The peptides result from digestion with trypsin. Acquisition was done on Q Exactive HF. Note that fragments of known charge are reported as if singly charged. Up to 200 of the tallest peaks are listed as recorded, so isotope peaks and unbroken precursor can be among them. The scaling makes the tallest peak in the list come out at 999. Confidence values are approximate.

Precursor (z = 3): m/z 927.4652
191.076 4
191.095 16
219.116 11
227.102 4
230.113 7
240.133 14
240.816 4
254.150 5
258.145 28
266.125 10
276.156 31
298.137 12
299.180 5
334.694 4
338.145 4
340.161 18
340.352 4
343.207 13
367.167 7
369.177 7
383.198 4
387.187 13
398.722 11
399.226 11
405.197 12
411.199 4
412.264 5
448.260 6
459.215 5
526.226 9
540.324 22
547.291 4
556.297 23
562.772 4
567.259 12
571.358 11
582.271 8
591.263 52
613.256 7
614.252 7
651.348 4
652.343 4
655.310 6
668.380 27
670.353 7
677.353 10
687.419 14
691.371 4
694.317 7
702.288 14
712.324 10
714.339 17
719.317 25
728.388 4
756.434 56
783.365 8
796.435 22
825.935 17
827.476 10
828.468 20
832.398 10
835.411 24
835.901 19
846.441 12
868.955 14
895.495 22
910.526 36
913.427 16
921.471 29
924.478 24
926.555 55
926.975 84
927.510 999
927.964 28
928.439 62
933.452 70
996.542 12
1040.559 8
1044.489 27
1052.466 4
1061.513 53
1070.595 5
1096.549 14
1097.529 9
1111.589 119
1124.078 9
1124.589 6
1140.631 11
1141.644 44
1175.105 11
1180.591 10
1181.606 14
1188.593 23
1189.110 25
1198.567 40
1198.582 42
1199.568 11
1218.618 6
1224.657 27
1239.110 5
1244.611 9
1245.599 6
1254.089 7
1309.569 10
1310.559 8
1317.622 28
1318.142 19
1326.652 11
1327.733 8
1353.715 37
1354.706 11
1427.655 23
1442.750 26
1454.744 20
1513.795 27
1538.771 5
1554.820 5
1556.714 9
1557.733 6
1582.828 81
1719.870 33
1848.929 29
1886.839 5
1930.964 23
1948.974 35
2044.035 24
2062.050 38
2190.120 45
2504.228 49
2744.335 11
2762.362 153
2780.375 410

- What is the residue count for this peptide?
  24 amino acid residues.

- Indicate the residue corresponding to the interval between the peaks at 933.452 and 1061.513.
  The spacing of 128.061 matches glutamine (Q), whose residue mass is 128.059.

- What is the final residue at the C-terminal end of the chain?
  Lysine, symbol K.

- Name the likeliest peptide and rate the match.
  RAALQQQVTDLETQHQTLQGEEEK (prob. 0.99)

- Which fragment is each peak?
  230.113 -> internal-TQ; 258.145 -> y2-H2O; 266.125 -> internal-QH; 276.156 -> y2; 299.180 -> b3; 334.694 -> b6++; 387.187 -> y3-H2O; 398.722 -> b7++; 399.226 -> b7++ iso1; 405.197 -> y3; 412.264 -> b4; 448.260 -> b8++; 540.324 -> b5; 547.291 -> b10-H2O++; 556.297 -> b10++; 591.263 -> y5; 651.348 -> b6-NH3; 655.310 -> y11-NH3++; 668.380 -> b6; 677.353 -> b12++; 702.288 -> y6-NH3; 714.339 -> y12++; 719.317 -> y6; 796.435 -> b7; 832.398 -> y7; 835.411 -> y14++; 895.495 -> b8; 921.471 -> prec-H2O+++; 924.478 -> b16++; 933.452 -> y8; 996.542 -> b9; 1044.489 -> y9-NH3; 1061.513 -> y9; 1111.589 -> b10; 1124.078 -> b20++; 1124.589 -> b20++ iso1; 1188.593 -> b21++; 1198.567 -> y10; 1199.568 -> y10 iso1; 1224.657 -> b11; 1244.611 -> b22-NH3++; 1317.622 -> b23++; 1326.652 -> y11; 1353.715 -> b12; 1427.655 -> y12; 1454.744 -> b13; 1554.820 -> a14; 1556.714 -> y13; 1582.828 -> b14; 1719.870 -> b15; 1930.964 -> b17-H2O; 1948.974 -> b17; 2044.035 -> b18-H2O; 2062.050 -> b18; 2190.120 -> b19; 2780.375 -> prec

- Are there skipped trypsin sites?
  Number missed: 1, directly after R1.

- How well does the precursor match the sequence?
  The m/z should be 927.4652 in theory, so the error is 0.0 ppm.

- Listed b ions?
  b3, b4, b5, b6, b7, b8, b9, b10, b11, b12, b13, b14, b15, b16, b17, b18, b19, b20, b21 and b23.